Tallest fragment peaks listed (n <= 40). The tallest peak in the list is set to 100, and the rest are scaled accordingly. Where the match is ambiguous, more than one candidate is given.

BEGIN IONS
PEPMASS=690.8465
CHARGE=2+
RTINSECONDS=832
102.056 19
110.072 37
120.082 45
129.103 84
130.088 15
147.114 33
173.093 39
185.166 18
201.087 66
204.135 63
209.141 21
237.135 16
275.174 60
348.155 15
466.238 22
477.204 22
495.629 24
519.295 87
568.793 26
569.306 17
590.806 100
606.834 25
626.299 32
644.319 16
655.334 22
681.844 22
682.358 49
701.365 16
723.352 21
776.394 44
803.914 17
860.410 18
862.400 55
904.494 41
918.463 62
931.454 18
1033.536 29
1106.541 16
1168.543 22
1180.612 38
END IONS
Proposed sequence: AEFEKEQPFAGK
Estimated confidence: high
Molecular formula: C63H93N15O20 | Cleavages seen: 9 of 11 | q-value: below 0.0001 | Measured neutral mass: 1379.678 Da | Stretches of unproven order: E6-Q7, P8-F9
Assigned peaks: immonium E 102.056; immonium F 120.082; y1-H2O 129.103; y1-NH3 130.088; y1 147.114; a2 173.093; b2 201.087; y2 204.135; y3 275.174; b3 348.155; b4 477.204; y5 519.295; y10^2 590.806; y11^2 655.334; precursor-H2O^2 681.844; y7 776.394; b7 862.400; y8 904.494; y9 1033.536; b9 1106.541; y10 1180.612

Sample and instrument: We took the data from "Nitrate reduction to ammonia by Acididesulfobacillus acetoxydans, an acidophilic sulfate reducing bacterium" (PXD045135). Organism: Acididesulfobacillus acetoxydans. Recorded for this sample: strain: DSM 29876; material: cells; medium: anoxic basal medium with glycerol and yeast extract; time: mid-exponential phase; treatment: sulfate as electron acceptor (20 mM sulfate). Digestion of the proteins employed trypsin. Acquisition: HCD on Orbitrap Exploris 480.